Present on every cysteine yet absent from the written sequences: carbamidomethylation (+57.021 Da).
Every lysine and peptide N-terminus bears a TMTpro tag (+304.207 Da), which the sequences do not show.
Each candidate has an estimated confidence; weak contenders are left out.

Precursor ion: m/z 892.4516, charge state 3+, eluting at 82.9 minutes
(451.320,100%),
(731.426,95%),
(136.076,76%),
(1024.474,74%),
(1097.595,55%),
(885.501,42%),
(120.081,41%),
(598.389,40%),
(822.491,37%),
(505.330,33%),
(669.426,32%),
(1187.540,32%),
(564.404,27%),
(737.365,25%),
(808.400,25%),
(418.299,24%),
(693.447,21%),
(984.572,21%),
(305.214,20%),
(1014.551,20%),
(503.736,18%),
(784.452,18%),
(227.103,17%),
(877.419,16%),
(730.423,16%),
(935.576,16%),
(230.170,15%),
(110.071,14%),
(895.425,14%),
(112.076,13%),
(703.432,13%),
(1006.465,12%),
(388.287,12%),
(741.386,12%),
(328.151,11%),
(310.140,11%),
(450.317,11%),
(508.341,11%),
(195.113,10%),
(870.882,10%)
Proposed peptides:
* TSEDASEYFENYIEELK, probability 0.90
PTMs: only the fixed ones | Formula: C107[13C]14H181N21[15N]4O42 | Explained intensity: 48% | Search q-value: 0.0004 | Protein: Protein mono-ADP-ribosyltransferase PARP4 (PARP4, Q9UKK3) | Location: 207-223 | Observed mass: 2674.333 Da | Stretches of unproven order: T1-D4, F9-Y12
Peak identities:
451.320  y1
564.404  y2
693.447  y3
822.491  y4
935.576  y5
737.365  b4
808.400  b5
895.425  b6
1024.474  b7
1187.540  b8
877.419  b6-H2O
1006.465  b7-H2O
120.081  imm F
136.076  imm Y
305.214  tag ion

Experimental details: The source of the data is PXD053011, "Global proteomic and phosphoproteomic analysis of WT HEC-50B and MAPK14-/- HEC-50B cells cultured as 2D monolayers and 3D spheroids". In terms of species, the sample is from Homo sapiens. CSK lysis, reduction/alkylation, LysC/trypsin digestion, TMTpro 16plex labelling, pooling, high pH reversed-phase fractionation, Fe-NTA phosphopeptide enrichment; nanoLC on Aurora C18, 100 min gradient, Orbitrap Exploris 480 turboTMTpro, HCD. Sample conditions: strain: HEC-50B; material: cells; time: 12 days culture; extract: phosphopeptides (Fe-NTA enrichment); mixed conditions: wild type and MAPK14 knockout, 2D monolayer and 3D spheroid; fraction: 2. The proteins underwent trypsin digestion. Setup: Orbitrap Exploris 480, HCD.